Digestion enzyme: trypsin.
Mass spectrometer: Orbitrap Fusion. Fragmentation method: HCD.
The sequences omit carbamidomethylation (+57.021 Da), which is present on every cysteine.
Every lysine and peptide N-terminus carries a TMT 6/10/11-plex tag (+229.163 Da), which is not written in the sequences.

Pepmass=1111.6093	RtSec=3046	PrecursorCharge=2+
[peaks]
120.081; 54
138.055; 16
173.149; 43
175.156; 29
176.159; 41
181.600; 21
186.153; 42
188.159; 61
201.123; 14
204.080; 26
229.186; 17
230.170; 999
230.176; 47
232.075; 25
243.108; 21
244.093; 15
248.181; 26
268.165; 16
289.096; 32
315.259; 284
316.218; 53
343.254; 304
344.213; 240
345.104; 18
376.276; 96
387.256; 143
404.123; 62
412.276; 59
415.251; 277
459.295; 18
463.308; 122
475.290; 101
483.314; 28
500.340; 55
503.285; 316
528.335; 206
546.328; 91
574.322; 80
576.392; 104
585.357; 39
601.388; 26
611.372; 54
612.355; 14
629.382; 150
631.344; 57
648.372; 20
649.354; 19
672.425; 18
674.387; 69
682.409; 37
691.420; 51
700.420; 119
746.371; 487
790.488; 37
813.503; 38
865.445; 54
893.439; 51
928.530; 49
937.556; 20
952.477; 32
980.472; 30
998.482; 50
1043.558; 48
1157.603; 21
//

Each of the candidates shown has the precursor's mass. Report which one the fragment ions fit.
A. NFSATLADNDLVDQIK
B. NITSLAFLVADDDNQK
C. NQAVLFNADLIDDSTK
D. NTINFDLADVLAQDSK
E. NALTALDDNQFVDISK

Choice E, NALTALDDNQFVDISK. Tally of matched b and y ions: 3 for A, 2 for B, 2 for C, 3 for D and 15 for E.

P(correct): 99%
Peak assignments:
376.28  y1
463.31  y2
576.39  y3
691.42  y4
790.49  y5
937.56  y6
344.21  b1
415.25  b2
528.34  b3
629.38  b4
700.42  b5
813.50  b6
928.53  b7
1043.56  b8
1157.60  b9
674.39  y4-NH3
611.37  b4-H2O
612.36  b4-NH3
682.41  b5-H2O
316.22  a1
387.26  a2
500.34  a3
601.39  a4
672.43  a5
345.10  internal DDN
120.08  imm. F
230.17  cleaved tag